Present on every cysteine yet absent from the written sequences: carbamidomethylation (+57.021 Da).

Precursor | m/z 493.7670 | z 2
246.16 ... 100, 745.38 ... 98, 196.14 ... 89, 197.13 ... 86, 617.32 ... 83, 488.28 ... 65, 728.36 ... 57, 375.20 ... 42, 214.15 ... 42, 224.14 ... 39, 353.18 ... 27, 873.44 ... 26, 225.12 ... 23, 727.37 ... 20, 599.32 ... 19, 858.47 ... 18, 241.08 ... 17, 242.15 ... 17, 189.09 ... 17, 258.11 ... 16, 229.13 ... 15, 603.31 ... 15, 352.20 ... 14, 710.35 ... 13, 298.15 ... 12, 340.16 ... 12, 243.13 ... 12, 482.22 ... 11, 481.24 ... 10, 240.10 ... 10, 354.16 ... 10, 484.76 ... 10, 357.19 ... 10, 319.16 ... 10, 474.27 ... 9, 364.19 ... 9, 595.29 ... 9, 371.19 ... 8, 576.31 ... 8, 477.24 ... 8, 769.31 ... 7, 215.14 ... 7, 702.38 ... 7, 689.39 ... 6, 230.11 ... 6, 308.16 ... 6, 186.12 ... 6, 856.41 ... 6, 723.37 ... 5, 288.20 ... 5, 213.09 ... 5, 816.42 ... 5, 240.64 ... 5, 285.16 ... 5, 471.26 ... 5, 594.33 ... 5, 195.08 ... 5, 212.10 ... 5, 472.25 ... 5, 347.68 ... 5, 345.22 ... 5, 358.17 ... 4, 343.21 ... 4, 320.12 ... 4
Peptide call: QLQELEAR [almost certain, 99%]
PTMs: none
Formula: C41H71N13O15
Calculated monoisotopic mass: 985.5193 Da
Mass error: +0.2 ppm
Matched intensity: 65%
Backbone bonds with an ion: 6 of 7
Precursor neutral mass: 985.519 Da
Assignments: y2 = 246.16, y6 = 745.38, y5 = 617.32, y4 = 488.28, y6-NH3 = 728.36, y3 = 375.20, a2 = 214.15, b2-H2O = 224.14, b3-NH3 = 353.18, b2-NH3 = 225.12, y6-H2O = 727.37, y5-H2O = 599.32, y7 = 858.47, b2 = 242.15, int QE = 258.11, y2-NH3 = 229.13, b3-H2O = 352.20, int EL = 243.13, b4-NH3 = 482.22, b4-H2O = 481.24, int QE-H2O = 240.10, p-H2O++ = 484.76, y3-H2O = 357.19, y6-H2O++ = 364.19, int LQE = 371.19, int EL-CO = 215.14, int QE-CO = 230.11, b6-H2O = 723.37, y4-NH3 = 471.26, b5-H2O = 594.33, y3-NH3 = 358.17
Likely interfering peptide: RSVHDVVLVGGSTR, 3+, precursor 494.61. Ions: b3 = 343.21, y5 = 477.24, y6 = 576.31, b5 = 595.29, y7 = 689.39

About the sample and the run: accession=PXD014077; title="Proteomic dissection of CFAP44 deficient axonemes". Source species: Leishmania mexicana MHOM/GT/2001/U1103. Sample details: strain: MHOM/GT/2001/U1103 Cas9 T7; material: flagellar skeletons (axonemes) of promastigotes; genotype: parental (Cas9 T7); extract: detergent- and salt-insoluble flagellar skeleton fraction. Cleaved with trypsin. Fragment spectra were generated by HCD and measured on Q Exactive.